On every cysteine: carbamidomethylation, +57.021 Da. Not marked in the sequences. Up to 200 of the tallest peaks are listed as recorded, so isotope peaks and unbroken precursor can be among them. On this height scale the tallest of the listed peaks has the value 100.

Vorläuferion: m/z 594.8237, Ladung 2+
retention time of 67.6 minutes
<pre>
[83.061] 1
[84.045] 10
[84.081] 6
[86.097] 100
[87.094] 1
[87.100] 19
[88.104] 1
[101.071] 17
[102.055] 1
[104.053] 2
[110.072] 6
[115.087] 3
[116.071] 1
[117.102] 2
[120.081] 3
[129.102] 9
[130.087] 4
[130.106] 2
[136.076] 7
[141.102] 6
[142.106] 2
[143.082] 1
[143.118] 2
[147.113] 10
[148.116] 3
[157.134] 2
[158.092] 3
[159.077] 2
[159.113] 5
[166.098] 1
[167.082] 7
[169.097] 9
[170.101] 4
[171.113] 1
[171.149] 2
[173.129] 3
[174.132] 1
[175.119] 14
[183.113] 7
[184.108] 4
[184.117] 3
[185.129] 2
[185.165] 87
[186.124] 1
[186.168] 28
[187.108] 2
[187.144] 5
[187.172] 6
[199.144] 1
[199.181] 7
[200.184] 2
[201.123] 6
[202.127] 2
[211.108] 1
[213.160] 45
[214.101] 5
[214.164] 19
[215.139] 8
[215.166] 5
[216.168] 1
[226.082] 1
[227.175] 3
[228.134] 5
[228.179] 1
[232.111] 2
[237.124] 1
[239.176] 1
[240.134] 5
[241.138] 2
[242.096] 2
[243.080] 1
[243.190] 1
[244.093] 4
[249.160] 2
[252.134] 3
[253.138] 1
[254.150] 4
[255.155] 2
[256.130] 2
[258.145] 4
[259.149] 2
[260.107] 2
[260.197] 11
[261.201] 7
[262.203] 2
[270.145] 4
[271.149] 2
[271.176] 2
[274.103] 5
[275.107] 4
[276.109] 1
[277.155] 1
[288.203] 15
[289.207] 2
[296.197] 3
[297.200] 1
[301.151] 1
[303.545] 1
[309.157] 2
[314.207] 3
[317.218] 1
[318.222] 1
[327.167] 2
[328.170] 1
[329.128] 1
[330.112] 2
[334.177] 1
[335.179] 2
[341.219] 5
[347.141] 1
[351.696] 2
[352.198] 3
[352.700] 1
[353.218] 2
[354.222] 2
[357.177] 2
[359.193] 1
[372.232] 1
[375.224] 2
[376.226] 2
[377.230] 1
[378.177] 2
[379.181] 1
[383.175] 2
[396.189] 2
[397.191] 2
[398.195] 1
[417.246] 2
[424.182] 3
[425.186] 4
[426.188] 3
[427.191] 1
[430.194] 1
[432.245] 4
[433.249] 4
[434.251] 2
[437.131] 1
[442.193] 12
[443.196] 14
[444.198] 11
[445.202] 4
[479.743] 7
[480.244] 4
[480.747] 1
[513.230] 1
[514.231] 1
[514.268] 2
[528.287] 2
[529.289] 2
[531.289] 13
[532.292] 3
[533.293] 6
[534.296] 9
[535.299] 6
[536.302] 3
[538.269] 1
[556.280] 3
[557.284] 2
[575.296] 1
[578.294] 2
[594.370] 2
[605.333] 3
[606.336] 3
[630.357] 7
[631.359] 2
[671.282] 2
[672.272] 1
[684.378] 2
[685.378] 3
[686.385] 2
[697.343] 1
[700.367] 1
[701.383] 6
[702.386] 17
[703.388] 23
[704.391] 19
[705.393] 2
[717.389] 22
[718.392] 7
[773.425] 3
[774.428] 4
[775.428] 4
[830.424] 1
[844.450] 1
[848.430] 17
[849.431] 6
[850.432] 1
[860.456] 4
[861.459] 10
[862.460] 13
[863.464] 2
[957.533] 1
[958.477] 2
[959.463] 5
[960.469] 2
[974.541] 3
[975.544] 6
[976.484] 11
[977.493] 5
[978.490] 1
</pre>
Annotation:
y1 +R 175.119
y2 +L 288.203
y3 +E 417.246
y4 +N 531.289
y5 +V 630.357
y6 +S 717.389
y7 +M 848.430
y8 +Q 976.484
b2 +LV 213.160
b3 +Q 341.219
y1-NH3 158.092
y2-NH3 271.176
y6-NH3 700.367
y7-H2O 830.424
y8-H2O 958.477
y8-NH3 959.463
y8-H2O++ 479.743
a2 185.165
internal-SV-CO 159.113
internal-SV-H2O 169.097
internal-SV 187.108
internal-NE-H2O 226.082
internal-VQ 228.134
internal-QM-CO 232.111
internal-NE 244.093
internal-QM 260.107
internal-SVN 301.151
internal-QMS-H2O 329.128
internal-QMS 347.141
internal-NEL 357.177
internal-SVNE 430.194
imm E-H2O 84.045
imm L/I 86.097
imm Q 101.071
imm E 102.055
imm M 104.053
imm L/I isotope 87.100
imm L/I 2nd isotope 88.104
a2 isotope 186.168
a2 2nd isotope 187.172
y2 isotope 289.207
y8-H2O++ isotope 480.244
y8-H2O++ 2nd isotope 480.747
y4 isotope 532.292
y5 isotope 631.359
y6 isotope 718.392
y7 isotope 849.431
y7 2nd isotope 850.432
y8-NH3 isotope 960.469
y8 isotope 977.493
y8 2nd isotope 978.490
Proposed peptides:
#1 LVQMSVNELR (confidence 70%)
#2 LVQM(+15.99)AVNELR (confidence 30%)
The fragments do not clearly separate these candidates.
Precursor neutral mass: 1187.633 Da

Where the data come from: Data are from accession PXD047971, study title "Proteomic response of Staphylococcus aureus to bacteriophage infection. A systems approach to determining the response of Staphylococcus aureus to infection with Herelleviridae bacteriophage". Organism(s): Staphylococcus aureus. The sample: strain: SA191REV (sequence type 239); material: cells; medium: LB. The protein sample was treated with trypsin for digestion. Source instrument: Q Exactive HF.